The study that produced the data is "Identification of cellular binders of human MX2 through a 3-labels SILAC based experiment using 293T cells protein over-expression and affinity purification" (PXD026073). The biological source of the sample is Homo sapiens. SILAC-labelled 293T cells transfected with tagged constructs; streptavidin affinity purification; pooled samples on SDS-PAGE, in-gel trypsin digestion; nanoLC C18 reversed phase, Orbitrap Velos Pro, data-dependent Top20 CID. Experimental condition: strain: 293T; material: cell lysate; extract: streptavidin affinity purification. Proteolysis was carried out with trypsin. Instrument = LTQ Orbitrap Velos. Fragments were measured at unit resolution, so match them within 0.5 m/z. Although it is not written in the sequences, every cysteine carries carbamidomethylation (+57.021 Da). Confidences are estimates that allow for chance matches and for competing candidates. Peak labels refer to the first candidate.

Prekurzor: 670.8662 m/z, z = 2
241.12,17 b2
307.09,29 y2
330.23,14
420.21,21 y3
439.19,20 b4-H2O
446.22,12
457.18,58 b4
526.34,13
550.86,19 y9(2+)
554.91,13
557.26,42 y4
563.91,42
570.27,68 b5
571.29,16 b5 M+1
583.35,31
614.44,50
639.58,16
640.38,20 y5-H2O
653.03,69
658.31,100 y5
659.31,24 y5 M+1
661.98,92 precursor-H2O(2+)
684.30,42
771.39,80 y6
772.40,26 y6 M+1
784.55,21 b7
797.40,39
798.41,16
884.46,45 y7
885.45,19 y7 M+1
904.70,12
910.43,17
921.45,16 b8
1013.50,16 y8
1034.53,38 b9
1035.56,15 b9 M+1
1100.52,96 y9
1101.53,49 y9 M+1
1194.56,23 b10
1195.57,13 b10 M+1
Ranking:
#1 [+26.0157]-LTSELITHICK: tentative, 60%